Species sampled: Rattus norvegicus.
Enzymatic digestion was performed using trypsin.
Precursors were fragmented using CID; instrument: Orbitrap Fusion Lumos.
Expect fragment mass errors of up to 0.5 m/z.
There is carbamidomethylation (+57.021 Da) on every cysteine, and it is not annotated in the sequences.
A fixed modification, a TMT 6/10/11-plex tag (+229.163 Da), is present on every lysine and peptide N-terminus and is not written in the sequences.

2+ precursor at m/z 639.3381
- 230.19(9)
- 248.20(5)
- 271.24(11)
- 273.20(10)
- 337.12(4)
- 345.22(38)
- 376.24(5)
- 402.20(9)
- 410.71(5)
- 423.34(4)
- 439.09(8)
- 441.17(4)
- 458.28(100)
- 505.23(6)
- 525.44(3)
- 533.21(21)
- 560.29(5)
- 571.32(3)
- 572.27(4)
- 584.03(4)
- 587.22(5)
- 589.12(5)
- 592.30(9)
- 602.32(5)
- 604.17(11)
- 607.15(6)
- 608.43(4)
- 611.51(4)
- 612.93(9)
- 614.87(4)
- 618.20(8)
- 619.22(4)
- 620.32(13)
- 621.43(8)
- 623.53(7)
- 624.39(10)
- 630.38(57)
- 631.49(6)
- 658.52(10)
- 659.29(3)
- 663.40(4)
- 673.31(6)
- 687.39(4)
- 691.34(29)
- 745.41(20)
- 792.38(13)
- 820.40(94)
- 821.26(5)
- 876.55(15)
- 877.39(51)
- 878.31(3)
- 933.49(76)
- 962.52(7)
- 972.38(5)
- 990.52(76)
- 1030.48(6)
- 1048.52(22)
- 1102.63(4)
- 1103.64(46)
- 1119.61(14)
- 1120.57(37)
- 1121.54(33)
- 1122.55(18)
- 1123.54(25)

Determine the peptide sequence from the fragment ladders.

A neutral mass of 1276.662 Da follows from the precursor at m/z 639.3381 with charge 2+.

The y ladder begins at 19.018 (water plus a proton) and is read from the C-terminus:
y(n) 458.28: +439.26 = a gap (residues unknown)
y(n) 658.52: +200.24 = a gap consistent with A + E, or L/I + S, or T + V
y(n) 745.41: +86.89 = S
y(n) 876.55: +131.14 = M
y(n) 933.49: +56.94 = G
Difference between MH+ and the last y ion: 344.18 = D with the terminal +229.16

b ions, from the N-terminus, starting at a proton (1.007):
b1 345.22: +344.21 = D with the terminal +229.16
b2 402.20: +56.98 = G
b3 533.21: +131.01 = M
b4 620.32: +87.11 = S
b5 691.34: +71.02 = A
b6 820.40: +129.06 = E
b7 877.39: +56.99 = G
b8 990.52: +113.13 = L/I
b9 1103.64: +113.12 = L/I
What remains between the final b ion and the whole peptide (MH+, less water)? 156.02 = R

The matched peptide reads DGMSAEGLLR and has a calculated mass of 1276.665 Da. Telling L from I takes more than these masses.

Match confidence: confident
Assignments: 271.24 [y2-NH3], 345.22 [b1], 402.20 [b2], 458.28 [y4], 505.23 [a3], 533.21 [b3], 592.30 [a4], 602.32 [b4-H2O], 620.32 [b4], 630.38 [precursor-H2O++], 658.52 [y6], 663.40 [a5], 673.31 [b5-H2O], 691.34 [b5], 745.41 [y7], 792.38 [a6], 820.40 [b6], 821.26 [b6 M+1], 876.55 [y8], 877.39 [b7], 878.31 [b7 M+1], 933.49 [y9], 962.52 [a8], 990.52 [b8], 1103.64 [b9]